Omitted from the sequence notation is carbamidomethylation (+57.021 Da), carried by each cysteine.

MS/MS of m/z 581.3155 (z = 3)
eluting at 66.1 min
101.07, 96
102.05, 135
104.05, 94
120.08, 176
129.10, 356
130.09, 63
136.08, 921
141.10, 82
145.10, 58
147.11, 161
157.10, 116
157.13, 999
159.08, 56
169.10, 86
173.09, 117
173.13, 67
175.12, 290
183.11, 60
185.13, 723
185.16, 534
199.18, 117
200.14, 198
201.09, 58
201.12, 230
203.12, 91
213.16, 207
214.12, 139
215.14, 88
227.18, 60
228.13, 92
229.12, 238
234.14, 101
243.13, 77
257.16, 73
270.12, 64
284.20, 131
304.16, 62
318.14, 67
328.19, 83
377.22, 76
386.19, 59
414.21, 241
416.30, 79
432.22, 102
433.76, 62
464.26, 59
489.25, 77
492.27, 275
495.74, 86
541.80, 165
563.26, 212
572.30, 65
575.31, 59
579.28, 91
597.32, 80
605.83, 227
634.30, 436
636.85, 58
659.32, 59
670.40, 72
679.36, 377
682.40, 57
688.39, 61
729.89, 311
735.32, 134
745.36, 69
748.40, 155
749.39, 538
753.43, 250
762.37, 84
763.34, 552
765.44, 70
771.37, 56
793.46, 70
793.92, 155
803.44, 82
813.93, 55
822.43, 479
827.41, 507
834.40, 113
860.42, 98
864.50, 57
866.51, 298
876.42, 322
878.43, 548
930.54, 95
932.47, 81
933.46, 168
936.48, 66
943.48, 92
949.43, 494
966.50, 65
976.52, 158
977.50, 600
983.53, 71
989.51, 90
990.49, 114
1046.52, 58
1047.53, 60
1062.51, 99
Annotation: 175.12 -> y(1) | 304.16 -> y(2) | 432.22 -> y(3) | 563.26 -> y(4) | 634.30 -> y(5) | 763.34 -> y(6) | 876.42 -> y(7) | 989.51 -> y(8) | 169.10 -> b(2) | 682.40 -> b(7) | 753.43 -> b(8) | 866.51 -> b(9) | 433.76 -> b(9)^2+ | 414.21 -> y(3)-H2O | 141.10 -> a(2) | 575.31 -> precursor-H2O^3+ | 101.07 -> imm Q | 102.05 -> imm E | 104.05 -> imm M
Best candidate: APAKVQSALLEAMQER (99%)
Mods: none; Calculated monoisotopic mass: 1740.9193 Da; Share of listed intensity explained: 20%; Cleavages seen: 10 of 15; Order not fixed by the main ion series: A1-P2, A3-S7

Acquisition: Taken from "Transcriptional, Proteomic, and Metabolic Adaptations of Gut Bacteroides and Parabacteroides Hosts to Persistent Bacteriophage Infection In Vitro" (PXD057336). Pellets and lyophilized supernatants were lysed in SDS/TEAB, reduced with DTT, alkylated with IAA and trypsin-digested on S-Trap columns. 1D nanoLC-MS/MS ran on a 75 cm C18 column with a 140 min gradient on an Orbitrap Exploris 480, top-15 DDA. For digestion, trypsin was used. The measurements used Orbitrap Exploris 480 as the mass spectrometer and HCD for fragmentation.